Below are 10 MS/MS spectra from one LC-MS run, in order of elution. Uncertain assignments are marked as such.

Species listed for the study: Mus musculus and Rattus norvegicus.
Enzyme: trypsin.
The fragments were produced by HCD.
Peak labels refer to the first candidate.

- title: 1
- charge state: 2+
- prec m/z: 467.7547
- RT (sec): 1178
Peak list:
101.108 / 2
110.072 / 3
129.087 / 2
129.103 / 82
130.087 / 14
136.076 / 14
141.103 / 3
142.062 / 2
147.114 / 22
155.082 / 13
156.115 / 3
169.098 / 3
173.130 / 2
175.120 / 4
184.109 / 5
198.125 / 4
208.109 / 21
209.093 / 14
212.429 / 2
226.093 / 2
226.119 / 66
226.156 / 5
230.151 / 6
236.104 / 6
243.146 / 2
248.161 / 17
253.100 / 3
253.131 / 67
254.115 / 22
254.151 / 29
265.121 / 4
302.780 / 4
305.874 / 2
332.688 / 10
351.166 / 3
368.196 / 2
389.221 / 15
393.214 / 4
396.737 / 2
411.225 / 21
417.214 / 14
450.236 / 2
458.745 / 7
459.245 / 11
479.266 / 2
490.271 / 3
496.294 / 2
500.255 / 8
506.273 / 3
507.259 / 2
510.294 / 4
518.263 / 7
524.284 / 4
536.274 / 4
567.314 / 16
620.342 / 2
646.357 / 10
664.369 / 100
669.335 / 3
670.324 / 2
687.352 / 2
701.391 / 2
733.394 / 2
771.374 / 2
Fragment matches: 101.11 -> imm. K, 129.10 -> y1-18, 130.09 -> y1-17, 136.08 -> imm. Y, 147.11 -> y1, 155.08 -> int. PG, 226.16 -> int. KP, 230.15 -> y2-18, 243.15 -> a2, 248.16 -> y2, 253.13 -> b2-18, 254.12 -> b2-17, 254.15 -> int. PGV, 265.12 -> int. YT, 332.69 -> y6^2+, 351.17 -> b3-17, 368.20 -> b3, 393.21 -> y3-18, 396.74 -> y7^2+, 411.23 -> y3, 417.21 -> int. PGVY, 458.75 -> precursor-18^2+, 459.25 -> precursor-17^2+, 506.27 -> b5-18, 507.26 -> b5-17, 510.29 -> y4, 518.26 -> int. PGVYT, 524.28 -> b5, 567.31 -> y5, 646.36 -> y6-18, 664.37 -> y6, 669.34 -> b6-18, 670.32 -> b6-17, 687.35 -> b6, 771.37 -> b7-17
Proposed peptides:
  [Formyl]-NKPGVYTK | 90%
Modifications: formylation on the N-terminus

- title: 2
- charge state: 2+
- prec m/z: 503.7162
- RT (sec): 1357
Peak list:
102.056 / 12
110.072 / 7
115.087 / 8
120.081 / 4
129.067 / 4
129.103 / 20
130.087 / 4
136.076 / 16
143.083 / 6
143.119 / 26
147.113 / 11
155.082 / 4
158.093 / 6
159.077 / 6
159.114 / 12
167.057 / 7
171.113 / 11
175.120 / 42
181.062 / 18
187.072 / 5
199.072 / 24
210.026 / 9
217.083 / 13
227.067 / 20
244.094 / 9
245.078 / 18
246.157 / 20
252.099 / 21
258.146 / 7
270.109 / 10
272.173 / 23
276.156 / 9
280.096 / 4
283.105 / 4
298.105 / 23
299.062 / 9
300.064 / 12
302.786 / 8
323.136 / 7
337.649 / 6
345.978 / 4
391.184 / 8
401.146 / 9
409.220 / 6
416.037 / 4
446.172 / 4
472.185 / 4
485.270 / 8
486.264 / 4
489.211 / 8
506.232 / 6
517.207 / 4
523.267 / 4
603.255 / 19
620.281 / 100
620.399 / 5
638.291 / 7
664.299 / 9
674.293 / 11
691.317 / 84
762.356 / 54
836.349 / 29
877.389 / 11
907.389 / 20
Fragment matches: 102.06 -> a1, 115.09 -> int. AA-28, 136.08 -> imm. Y, 143.08 -> int. AA, 158.09 -> y1-17, 159.08 -> int. DA-28, 175.12 -> y1, 187.07 -> int. DA, 217.08 -> a2, 227.07 -> b2-18, 245.08 -> b2, 246.16 -> y2, 283.11 -> int. ANN[Ammonia-loss], 298.11 -> b3-18, 337.65 -> y6-17^2+, 409.22 -> y3, 446.17 -> int. ANN[Ammonia-loss]Y, 489.21 -> y4-17, 506.23 -> y4, 603.26 -> y5-17, 620.28 -> y5, 674.29 -> y6-17, 691.32 -> y6, 762.36 -> y7, 877.39 -> y8
Proposed peptides:
  EDAANN[Ammonia-loss]YAR | 55%
  EDAAN[Ammonia-loss]NYAR | 20%
  another sequence or form | 25%

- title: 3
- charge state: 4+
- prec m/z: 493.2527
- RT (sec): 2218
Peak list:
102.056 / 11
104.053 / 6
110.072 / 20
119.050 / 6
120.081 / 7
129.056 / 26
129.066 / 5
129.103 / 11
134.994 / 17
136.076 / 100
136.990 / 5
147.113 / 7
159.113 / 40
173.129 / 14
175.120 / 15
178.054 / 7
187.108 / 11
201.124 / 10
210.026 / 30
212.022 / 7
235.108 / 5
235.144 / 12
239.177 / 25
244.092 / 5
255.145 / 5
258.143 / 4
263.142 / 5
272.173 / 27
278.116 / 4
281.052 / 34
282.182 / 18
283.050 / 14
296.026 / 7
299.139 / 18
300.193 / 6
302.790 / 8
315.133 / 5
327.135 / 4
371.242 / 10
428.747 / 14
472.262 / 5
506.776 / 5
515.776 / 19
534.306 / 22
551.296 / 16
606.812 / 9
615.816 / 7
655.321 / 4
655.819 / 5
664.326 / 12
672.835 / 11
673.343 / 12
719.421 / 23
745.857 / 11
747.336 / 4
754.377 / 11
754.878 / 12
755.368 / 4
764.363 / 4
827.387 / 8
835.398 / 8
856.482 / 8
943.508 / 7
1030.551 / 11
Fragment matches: 102.06 -> imm. E, 110.07 -> imm. H, 136.08 -> imm. Y, 159.11 -> int. SV-28, 173.13 -> a2, 175.12 -> y1, 187.11 -> int. SV, 201.12 -> b2, 235.14 -> int. VY-28, 244.09 -> int. NE, 255.15 -> y2-17, 263.14 -> int. VY, 272.17 -> y2, 278.12 -> int. YN, 282.18 -> b3-18, 299.14 -> int. YY-28, 300.19 -> b3, 315.13 -> int. NEA, 327.14 -> int. YY, 371.24 -> y3, 428.75 -> y6^2+, 472.26 -> y7^2+, 506.78 -> y8-18^2+, 515.78 -> y8^2+, 534.31 -> y4, 551.30 -> y9^2+, 606.81 -> y10-18^2+, 615.82 -> y10^2+, 664.33 -> y11-17^2+, 672.84 -> y11^2+, 673.34 -> y11^2+ isotope, 719.42 -> y5, 745.86 -> y12-17^2+, 754.38 -> y12^2+, 754.88 -> y12^2+ isotope, 827.39 -> y13-17^2+, 856.48 -> y6, 943.51 -> y7, 1030.55 -> y8
Proposed peptides:
  ISVYYNEASSHK[Carbamidomethyl]YVPR | 85%
  another sequence or form | 15%
Modifications: carbamidomethylation on K12

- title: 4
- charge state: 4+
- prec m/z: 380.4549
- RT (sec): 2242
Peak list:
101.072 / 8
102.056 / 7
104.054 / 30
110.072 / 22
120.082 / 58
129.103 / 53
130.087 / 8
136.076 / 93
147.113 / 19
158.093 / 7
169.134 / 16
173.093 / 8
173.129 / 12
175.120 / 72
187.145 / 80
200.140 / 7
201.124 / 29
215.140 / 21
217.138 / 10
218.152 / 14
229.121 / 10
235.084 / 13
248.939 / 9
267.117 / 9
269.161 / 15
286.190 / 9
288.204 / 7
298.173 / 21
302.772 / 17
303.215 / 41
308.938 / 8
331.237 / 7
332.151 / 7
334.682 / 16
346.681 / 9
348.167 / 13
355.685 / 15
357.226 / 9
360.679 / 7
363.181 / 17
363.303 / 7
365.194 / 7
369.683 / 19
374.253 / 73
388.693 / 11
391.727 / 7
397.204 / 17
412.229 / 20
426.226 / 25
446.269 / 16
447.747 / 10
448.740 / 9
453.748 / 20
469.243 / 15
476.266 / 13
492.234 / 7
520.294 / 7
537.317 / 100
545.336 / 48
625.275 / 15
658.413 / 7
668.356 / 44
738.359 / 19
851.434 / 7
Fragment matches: 104.05 -> imm. M, 110.07 -> imm. H, 120.08 -> imm. F, 136.08 -> imm. Y, 158.09 -> y1-17, 175.12 -> y1, 200.14 -> int. AK, 201.12 -> int. DL-28, 229.12 -> int. DL, 235.08 -> int. D[Dehydrated]H, 269.16 -> y4^2+, 286.19 -> y2-17, 303.22 -> y2, 334.68 -> y5^2+, 348.17 -> b3, 357.23 -> y3-17, 360.68 -> b6-18^2+, 363.18 -> int. D[Dehydrated]HK, 369.68 -> b6^2+, 374.25 -> y3, 426.23 -> b7^2+, 448.74 -> y7^2+, 469.24 -> y11^3+, 476.27 -> b4, 520.29 -> y4-17, 537.32 -> y4, 668.36 -> y5, 738.36 -> b6, 851.43 -> b7
Proposed peptides:
  LD[Dehydrated]HKFDLMYAKR | 80%
  another sequence or form | 20%

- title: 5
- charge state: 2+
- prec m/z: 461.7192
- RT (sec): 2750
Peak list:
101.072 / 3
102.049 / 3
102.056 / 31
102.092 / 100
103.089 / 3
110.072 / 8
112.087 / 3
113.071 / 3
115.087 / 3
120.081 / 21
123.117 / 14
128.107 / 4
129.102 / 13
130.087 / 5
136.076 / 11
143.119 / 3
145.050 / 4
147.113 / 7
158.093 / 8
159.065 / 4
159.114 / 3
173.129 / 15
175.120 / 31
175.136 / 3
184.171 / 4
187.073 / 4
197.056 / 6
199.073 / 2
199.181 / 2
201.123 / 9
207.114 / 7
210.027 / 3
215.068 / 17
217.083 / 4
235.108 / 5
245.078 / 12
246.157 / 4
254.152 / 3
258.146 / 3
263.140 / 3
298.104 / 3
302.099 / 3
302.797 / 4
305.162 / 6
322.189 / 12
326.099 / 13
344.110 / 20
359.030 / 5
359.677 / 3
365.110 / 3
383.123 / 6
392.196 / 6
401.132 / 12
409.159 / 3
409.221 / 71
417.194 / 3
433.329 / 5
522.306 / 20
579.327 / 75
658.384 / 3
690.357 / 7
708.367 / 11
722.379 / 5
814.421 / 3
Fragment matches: 102.06 -> imm. E, 112.09 -> imm. R-17, 120.08 -> imm. F, 158.09 -> y1-17, 173.13 -> int. IS-28, 175.12 -> y1, 187.07 -> a2, 197.06 -> b2-18, 201.12 -> int. IS, 207.11 -> int. SF-28, 215.07 -> b2, 217.08 -> int. DE-28, 235.11 -> int. SF, 245.08 -> int. DE, 258.15 -> int. GIS, 302.10 -> int. DEG, 305.16 -> y2-17, 322.19 -> y2, 326.10 -> b3-18, 344.11 -> b3, 383.12 -> b4-18, 392.20 -> y3-17, 401.13 -> b4, 409.22 -> y3, 522.31 -> y4, 579.33 -> y5, 690.36 -> y6-18, 708.37 -> y6
Proposed peptides:
  [Formyl]-ADEGISFR | 90%
Modifications: formylation on the N-terminus

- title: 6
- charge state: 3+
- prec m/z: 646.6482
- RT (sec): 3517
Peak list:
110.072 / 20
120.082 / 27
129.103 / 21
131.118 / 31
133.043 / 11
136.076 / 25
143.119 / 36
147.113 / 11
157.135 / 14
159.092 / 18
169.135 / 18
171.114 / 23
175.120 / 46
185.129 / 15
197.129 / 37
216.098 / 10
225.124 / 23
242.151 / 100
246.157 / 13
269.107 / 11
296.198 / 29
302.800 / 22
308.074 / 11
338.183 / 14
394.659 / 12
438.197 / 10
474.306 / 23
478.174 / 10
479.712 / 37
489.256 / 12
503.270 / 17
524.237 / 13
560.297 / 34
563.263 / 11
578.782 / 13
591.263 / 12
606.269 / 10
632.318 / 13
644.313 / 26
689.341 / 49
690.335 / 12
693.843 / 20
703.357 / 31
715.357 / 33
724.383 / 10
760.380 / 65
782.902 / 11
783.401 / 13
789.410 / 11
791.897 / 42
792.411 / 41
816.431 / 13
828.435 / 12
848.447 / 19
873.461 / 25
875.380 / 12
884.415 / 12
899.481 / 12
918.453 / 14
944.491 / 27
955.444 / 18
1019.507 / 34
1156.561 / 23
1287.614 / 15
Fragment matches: 133.04 -> imm. C(cam), 143.12 -> a2, 159.09 -> imm. W, 171.11 -> b2, 175.12 -> y1, 246.16 -> y2, 478.17 -> b4, 503.27 -> y4, 591.26 -> b5, 689.34 -> y5, 760.38 -> y6, 873.46 -> y7, 875.38 -> b8-18, 884.42 -> y15^2+, 944.49 -> y8
Proposed peptides:
  AVC[Carbamidomethyl]M[Oxidation]LSNTTAIAE[Carbamidomethyl]AWAR | 35%
  another sequence or form | 65%

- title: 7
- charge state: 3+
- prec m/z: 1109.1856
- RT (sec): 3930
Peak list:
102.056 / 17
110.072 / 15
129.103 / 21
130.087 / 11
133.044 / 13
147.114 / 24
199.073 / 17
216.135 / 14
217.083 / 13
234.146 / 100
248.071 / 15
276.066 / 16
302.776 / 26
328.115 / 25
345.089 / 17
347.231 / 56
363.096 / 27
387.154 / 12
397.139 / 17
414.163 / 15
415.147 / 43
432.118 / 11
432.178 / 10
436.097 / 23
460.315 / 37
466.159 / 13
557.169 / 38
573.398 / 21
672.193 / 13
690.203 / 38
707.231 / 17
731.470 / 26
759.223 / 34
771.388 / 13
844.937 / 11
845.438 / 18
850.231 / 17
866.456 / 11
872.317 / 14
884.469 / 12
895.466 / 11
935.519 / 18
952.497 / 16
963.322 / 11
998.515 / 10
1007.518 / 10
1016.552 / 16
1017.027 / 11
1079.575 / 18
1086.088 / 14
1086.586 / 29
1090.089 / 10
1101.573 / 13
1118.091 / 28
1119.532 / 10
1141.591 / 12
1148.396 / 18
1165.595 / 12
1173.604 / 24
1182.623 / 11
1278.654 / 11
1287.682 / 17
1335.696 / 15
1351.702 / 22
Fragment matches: 102.06 -> a1, 110.07 -> imm. H, 129.10 -> y1-18, 130.09 -> y1-17, 133.04 -> imm. C(cam), 147.11 -> y1, 199.07 -> b2-18, 216.14 -> y2-18, 217.08 -> b2, 234.15 -> y2, 248.07 -> int. C[Carbamidomethyl]D-28, 276.07 -> int. C[Carbamidomethyl]D, 328.12 -> b3-18, 345.09 -> int. S[Dehydrated]C[Carbamidomethyl]D, 347.23 -> y3, 387.15 -> a4, 397.14 -> b4-18, 415.15 -> b4, 436.10 -> int. C[Carbamidomethyl]DC[Carbamidomethyl], 460.32 -> y4, 557.17 -> b5-18, 573.40 -> y5, 672.19 -> b6-18, 690.20 -> b6, 731.47 -> y7, 844.94 -> y18^2+, 845.44 -> y18^2+ isotope, 850.23 -> b7, 895.47 -> y19^2+, 935.52 -> y9, 963.32 -> b8, 1007.52 -> y21-17^2+, 1079.58 -> y11, 1118.09 -> y23^2+, 1148.40 -> b10, 1173.60 -> y24-17^2+, 1351.70 -> y15
Proposed peptides:
  ESES[Dehydrated]C[Carbamidomethyl]DC[Carbamidomethyl]LQGFQLTHSLGGGTGSGM[Oxidation]GTLLISK | 50%
  ESE[Dehydrated]SC[Carbamidomethyl]DC[Carbamidomethyl]LQGFQLTHSLGGGTGSGM[Oxidation]GTLLISK | 20%
  ESESC[Carbamidomethyl]D[Dehydrated]C[Carbamidomethyl]LQGFQLTHSLGGGTGSGM[Oxidation]GTLLISK | 15%
  another sequence or form | 15%

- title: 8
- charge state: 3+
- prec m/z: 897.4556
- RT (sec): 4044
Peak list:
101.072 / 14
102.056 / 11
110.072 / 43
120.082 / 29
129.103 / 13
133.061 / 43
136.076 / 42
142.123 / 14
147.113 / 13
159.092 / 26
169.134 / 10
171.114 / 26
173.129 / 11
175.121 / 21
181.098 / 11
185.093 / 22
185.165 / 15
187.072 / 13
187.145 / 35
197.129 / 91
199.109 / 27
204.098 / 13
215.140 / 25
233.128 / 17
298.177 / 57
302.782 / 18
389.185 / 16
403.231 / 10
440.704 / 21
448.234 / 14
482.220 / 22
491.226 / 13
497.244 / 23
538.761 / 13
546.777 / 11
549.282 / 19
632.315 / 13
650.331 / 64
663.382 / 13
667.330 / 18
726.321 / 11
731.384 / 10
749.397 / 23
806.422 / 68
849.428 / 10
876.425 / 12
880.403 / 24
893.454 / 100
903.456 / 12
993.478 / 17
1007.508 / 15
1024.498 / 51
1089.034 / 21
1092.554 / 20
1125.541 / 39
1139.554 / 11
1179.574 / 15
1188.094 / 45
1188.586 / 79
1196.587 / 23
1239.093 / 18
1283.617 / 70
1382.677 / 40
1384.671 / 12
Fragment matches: 110.07 -> imm. H, 136.08 -> imm. Y, 171.11 -> int. TP-28, 175.12 -> y1, 181.10 -> int. TP-18, 187.15 -> a2, 197.13 -> b2-18, 199.11 -> int. TP, 215.14 -> b2, 298.18 -> b3-18, 448.23 -> y3, 549.28 -> y4, 632.32 -> y5-18, 650.33 -> y5, 731.38 -> y6-18, 749.40 -> y6, 806.42 -> y7, 876.43 -> y8-17, 893.45 -> y8, 1007.51 -> y19^2+, 1024.50 -> y9, 1089.03 -> y20^2+, 1125.54 -> y10, 1139.55 -> y21^2+, 1179.57 -> y22-17^2+, 1188.09 -> y22^2+, 1188.59 -> y22^2+ isotope, 1196.59 -> y11, 1283.62 -> y12, 1382.68 -> y13
Proposed peptides:
  LTTPTYGD[Dehydrated]LNHLVSATMSGVTTC[Carbamidomethyl]LR | 80%
  another sequence or form | 20%

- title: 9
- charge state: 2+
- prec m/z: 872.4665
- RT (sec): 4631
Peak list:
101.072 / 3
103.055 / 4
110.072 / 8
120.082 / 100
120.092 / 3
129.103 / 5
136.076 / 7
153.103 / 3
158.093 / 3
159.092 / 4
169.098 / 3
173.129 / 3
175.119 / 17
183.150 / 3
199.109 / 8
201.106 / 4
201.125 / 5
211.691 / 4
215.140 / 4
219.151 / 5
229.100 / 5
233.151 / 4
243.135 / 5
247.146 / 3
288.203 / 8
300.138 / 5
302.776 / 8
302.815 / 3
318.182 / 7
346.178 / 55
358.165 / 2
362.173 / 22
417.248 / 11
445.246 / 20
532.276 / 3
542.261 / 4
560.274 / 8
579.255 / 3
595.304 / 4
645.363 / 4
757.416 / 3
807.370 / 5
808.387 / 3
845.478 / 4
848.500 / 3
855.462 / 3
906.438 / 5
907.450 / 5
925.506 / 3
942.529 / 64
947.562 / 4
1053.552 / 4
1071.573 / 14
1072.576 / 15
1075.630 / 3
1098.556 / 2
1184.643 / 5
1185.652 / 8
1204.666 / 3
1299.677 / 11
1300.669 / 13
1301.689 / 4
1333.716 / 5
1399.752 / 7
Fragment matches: 120.08 -> imm. F, 158.09 -> y1-17, 173.13 -> int. TV-28, 175.12 -> y1, 199.11 -> b2, 201.13 -> int. TV, 215.14 -> int. LE-28, 219.15 -> int. VF-28, 243.14 -> int. LE, 247.15 -> int. VF, 288.20 -> y2, 318.18 -> a3, 346.18 -> b3, 358.17 -> int. DLE, 362.17 -> int. FVD, 417.25 -> y3, 445.25 -> b4, 532.28 -> y4, 542.26 -> b5-18, 560.27 -> b5, 645.36 -> y5, 845.48 -> y7, 925.51 -> y8-17, 942.53 -> y8, 1071.57 -> y9, 1072.58 -> y9 isotope, 1299.68 -> y11, 1300.67 -> y11 isotope
Proposed peptides:
  [Formyl]-AVFVDLEPTVIDEIR | 90%
Modifications: formylation on the N-terminus

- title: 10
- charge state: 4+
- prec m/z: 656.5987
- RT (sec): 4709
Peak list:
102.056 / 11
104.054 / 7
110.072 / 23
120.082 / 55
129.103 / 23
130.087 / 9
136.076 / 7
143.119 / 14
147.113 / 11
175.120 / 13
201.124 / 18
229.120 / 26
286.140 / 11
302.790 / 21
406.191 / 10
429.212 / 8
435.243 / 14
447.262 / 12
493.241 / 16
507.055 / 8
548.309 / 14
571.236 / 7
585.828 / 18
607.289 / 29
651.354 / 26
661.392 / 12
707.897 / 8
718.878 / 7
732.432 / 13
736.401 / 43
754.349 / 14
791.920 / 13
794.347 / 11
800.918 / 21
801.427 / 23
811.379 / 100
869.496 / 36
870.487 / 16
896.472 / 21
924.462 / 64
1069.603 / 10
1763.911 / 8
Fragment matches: 102.06 -> imm. E, 104.05 -> imm. M, 110.07 -> imm. H, 120.08 -> imm. F, 129.10 -> y1-18, 130.09 -> y1-17, 147.11 -> y1, 201.12 -> int. TV, 229.12 -> int. VE, 286.14 -> int. VEG, 406.19 -> b7^2+, 435.24 -> y8^2+, 447.26 -> y4, 493.24 -> b4, 548.31 -> y5, 585.83 -> y11^2+, 607.29 -> b5, 651.35 -> y12^2+, 661.39 -> y6, 707.90 -> y13^2+, 732.43 -> y7, 736.40 -> y14^2+, 754.35 -> b6, 791.92 -> y15-18^2+, 794.35 -> b7-17, 800.92 -> y15^2+, 801.43 -> y15^2+ isotope, 811.38 -> b7, 869.50 -> y8, 896.47 -> a8, 924.46 -> b8, 1069.60 -> y10
Proposed peptides:
  [Formyl]-VIHDNFGIVEGLMTTVHAITATQK | 90%
Modifications: formylation on the N-terminus